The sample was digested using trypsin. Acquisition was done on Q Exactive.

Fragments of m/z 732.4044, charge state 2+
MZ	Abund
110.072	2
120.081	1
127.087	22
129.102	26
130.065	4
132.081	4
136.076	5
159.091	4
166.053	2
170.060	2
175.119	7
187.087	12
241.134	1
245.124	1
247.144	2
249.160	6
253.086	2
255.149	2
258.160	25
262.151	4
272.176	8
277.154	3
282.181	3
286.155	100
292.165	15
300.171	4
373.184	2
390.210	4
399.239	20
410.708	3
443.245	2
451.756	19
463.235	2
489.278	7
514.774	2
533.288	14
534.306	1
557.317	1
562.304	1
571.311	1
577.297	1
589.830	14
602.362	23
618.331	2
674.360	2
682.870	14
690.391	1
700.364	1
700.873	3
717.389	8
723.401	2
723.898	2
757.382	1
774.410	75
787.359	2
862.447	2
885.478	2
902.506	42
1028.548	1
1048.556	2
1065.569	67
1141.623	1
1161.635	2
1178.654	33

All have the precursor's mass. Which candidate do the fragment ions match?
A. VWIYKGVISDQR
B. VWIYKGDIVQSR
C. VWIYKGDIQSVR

B, i.e. VWIYKGDIVQSR. b and y ions with a match: 16 for A, 19 for B and 17 for C.

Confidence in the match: 0.99
What each peak is: y1 at 175.119 | y2 at 262.151 | y3 at 390.210 | y4 at 489.278 | y5 at 602.362 | y6 at 717.389 | y7 at 774.410 | y8 at 902.506 | y8++ at 451.756 | y9 at 1065.569 | y9++ at 533.288 | y10 at 1178.654 | y10++ at 589.830 | y11++ at 682.870 | b2 at 286.155 | b3 at 399.239 | b4 at 562.304 | b5 at 690.391 | b7 at 862.447 | y2-NH3 at 245.124 | y3-NH3 at 373.184 | y6-NH3 at 700.364 | y7-NH3 at 757.382 | y8-NH3 at 885.478 | y8-NH3++ at 443.245 | y10-NH3 at 1161.635 | y11-NH3++ at 674.360 | a2 at 258.160 | a4 at 534.306 | p-H2O++ at 723.401 | p-NH3++ at 723.898 | int. IY-CO at 249.160 | int. WI-CO at 272.176 | int. IY at 277.154 | int. YK at 292.165 | int. WI at 300.171 | int. WIY at 463.235 | immonium Y at 136.076 | immonium W at 159.091